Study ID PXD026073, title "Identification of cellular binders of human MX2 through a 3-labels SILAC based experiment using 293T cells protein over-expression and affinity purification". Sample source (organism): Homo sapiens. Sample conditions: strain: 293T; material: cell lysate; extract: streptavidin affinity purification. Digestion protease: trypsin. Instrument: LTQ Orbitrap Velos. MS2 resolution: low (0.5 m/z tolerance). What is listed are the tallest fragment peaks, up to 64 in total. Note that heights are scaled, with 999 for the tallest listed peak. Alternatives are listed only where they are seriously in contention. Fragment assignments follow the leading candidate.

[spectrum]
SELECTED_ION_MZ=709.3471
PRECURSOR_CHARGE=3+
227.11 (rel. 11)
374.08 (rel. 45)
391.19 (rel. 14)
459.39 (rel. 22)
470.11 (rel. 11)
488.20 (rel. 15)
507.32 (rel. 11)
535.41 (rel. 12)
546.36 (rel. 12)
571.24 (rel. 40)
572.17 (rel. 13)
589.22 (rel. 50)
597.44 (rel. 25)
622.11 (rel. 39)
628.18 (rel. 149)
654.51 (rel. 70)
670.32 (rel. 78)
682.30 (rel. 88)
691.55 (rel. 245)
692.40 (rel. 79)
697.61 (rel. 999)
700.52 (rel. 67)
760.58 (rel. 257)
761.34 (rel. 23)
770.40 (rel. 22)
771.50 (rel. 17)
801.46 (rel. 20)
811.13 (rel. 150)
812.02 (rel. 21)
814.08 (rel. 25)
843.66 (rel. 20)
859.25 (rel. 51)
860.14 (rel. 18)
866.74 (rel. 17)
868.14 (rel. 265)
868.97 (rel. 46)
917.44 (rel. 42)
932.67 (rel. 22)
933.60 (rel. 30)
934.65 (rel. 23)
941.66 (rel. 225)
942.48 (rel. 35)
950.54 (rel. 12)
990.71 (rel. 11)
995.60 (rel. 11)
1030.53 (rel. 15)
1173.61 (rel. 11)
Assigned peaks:
m/z 770.40: y7
m/z 917.44: y8
m/z 459.39: y8^2+
m/z 1030.53: y9
m/z 597.44: y10^2+
m/z 654.51: y11^2+
m/z 760.58: y13^2+
m/z 811.13: y14^2+
m/z 868.14: y15^2+
m/z 941.66: y16^2+
m/z 628.18: y16^3+
m/z 932.67: y16-H2O^2+
m/z 374.08: b3-H2O
m/z 589.22: b5-H2O
m/z 801.46: b7-H2O
Call: [Acetyl]-SDM[Oxidation]NTVLNYIFSHAQVTK
Confidence in the match: 0.85
Calculated monoisotopic mass: 2125.0150 Da; Precursor error: +2.1 ppm; Explained intensity: 40%; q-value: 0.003